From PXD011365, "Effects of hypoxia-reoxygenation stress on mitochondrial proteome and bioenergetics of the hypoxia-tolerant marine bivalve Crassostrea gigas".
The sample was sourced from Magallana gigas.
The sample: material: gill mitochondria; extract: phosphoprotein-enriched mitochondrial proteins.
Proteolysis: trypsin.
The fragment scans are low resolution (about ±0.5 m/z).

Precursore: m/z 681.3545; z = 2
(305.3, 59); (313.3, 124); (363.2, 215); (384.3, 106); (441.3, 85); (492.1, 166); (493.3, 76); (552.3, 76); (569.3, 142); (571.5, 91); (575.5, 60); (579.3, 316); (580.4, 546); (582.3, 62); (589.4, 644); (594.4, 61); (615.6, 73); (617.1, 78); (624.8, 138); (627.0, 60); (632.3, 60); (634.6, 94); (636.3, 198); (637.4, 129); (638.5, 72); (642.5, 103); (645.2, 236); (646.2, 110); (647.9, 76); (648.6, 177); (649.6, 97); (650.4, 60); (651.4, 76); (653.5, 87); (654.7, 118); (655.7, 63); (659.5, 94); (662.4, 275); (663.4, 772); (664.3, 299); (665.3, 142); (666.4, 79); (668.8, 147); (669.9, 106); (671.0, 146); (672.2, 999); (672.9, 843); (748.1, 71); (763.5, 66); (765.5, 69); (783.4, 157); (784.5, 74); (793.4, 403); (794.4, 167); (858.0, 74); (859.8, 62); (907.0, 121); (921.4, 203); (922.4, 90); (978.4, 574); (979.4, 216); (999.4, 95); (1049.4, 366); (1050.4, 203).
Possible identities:
- LAQAGQLTSESTR | high
Mods: none; Molecular formula: C55H96N18O22; Mass error: -0.2 ppm; Bond coverage: 9 of 12
What each peak is: b3 313.3, y3 363.2, b4 384.3, b5 441.3, y4 492.1, b6-NH3 552.3, b6 569.3, y5 579.3, y11-H2O++ 580.4, y11++ 589.4, y12++ 624.8, parent-H2O++ 672.2, b8-H2O 765.5, b8 783.4, b8 isotope 784.5, y7 793.4, y7 isotope 794.4, y8 921.4, y8 isotope 922.4, y9 978.4, y9 isotope 979.4, b10 999.4, y10 1049.4, y10 isotope 1050.4